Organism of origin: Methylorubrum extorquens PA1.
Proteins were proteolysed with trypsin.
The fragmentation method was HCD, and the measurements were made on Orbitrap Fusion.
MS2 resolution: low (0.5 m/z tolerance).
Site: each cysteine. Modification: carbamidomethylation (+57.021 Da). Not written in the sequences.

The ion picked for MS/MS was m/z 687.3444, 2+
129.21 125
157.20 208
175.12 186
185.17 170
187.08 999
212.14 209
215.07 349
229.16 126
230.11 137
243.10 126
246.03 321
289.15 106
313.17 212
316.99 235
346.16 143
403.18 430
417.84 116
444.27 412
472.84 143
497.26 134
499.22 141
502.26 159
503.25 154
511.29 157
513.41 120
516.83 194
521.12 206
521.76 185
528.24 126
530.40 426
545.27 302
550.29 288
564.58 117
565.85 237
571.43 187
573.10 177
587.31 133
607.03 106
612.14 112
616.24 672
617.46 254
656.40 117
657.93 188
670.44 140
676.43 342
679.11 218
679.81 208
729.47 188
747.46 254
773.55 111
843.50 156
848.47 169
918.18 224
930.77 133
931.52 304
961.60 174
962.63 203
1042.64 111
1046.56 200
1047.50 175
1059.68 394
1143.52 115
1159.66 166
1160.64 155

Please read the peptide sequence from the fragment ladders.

Precursor at m/z 687.3444 and 2+, hence neutral mass 1372.674 Da.

From a start of water plus a proton (19.018), the y ions read from the C-terminal end:
y1 175.12: +156.10 = R
y2 289.15: +114.03 = N
y3 346.16: +57.01 = G
y4 403.18: +57.02 = G
y5 502.26: +99.08 = V
y6 616.24: +113.98 = N
y7 729.47: +113.23 = L/I
y8 843.50: +114.03 = N
y ion 1159.66: +316.16 = maybe C(+57.02) + R; order not shown
Step from the last y ion to MH+: 214.02 = maybe D + V, or L/I + T; order not shown

b series from the N-terminal end, starting value H+ (1.007):
b2 215.07: +214.06 = maybe D + V, or L/I + T; order not shown
b4 444.27: +229.20 = maybe D + N, or K/Q + T; order not shown

Given the precursor mass, the b ion at 444.27 and the y ion at 843.50 break bonds that are 86.92 apart: S

Together the steps give [214.06 Da][229.20 Da]SNLNVGGNR, with each open stretch written as its mass. Any L could be I.

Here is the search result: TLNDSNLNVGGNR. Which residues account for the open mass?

214.06: TL, 214.132 by calculation
229.20: ND, 229.070 by calculation
Its calculated mass is 1372.670 Da, and the precursor gives 1372.674.

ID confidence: 99%
Annotated peaks:
y1: 175.12
y2: 289.15
y3: 346.16
y4: 403.18
y5: 502.26
y6: 616.24
y7: 729.47
y8: 843.50
y11: 1159.66
b2: 215.07
b4: 444.27
a2: 187.08